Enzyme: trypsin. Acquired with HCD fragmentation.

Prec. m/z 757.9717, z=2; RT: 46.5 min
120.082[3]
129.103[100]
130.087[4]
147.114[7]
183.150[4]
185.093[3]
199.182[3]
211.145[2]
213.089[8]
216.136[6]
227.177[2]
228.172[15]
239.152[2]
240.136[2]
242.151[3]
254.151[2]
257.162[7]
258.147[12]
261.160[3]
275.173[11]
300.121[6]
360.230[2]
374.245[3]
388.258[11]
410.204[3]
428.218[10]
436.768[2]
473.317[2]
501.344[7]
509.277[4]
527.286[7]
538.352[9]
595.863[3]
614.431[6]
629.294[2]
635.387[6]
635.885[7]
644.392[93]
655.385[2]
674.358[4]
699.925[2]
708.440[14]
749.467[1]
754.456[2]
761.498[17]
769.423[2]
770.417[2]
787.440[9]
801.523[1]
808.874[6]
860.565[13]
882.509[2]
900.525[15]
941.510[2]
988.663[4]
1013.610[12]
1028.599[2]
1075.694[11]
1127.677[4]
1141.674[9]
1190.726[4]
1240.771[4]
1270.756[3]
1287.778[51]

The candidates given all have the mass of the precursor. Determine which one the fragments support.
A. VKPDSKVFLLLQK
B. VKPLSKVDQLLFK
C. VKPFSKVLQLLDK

Answer: A
b and y ions with a match: 20 for A, 7 for B and 7 for C.

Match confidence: firm
Matched peaks: y1 = 147.114 | y2 = 275.173 | y3 = 388.258 | y4 = 501.344 | y5 = 614.431 | y6 = 761.498 | y7 = 860.565 | y8 = 988.663 | y9 = 1075.694 | y9++ = 538.352 | y10 = 1190.726 | y10++ = 595.863 | y11 = 1287.778 | y11++ = 644.392 | y12++ = 708.440 | b2 = 228.172 | b5 = 527.286 | b6 = 655.385 | b7 = 754.456 | b11 = 1240.771 | y1-H2O = 129.103 | y1-NH3 = 130.087 | y2-H2O = 257.162 | y2-NH3 = 258.147 | y11-NH3 = 1270.756 | y11-H2O++ = 635.387 | y12-NH3++ = 699.925 | b2-NH3 = 211.145 | b5-H2O = 509.277 | parent-NH3++ = 749.467 | int PD-CO = 185.093 | int LL-CO = 199.182 | int PD = 213.089 | int SK = 216.136 | int LL = 227.177 | int LQ = 242.151 | int FL = 261.160 | int PDS = 300.121 | int VFL = 360.230 | int FLL = 374.245 | int KPDS = 428.218 | int VFLL = 473.317 | int PDSKVF = 674.358 | F immonium = 120.082 | y11-H2O++ M+1 = 635.885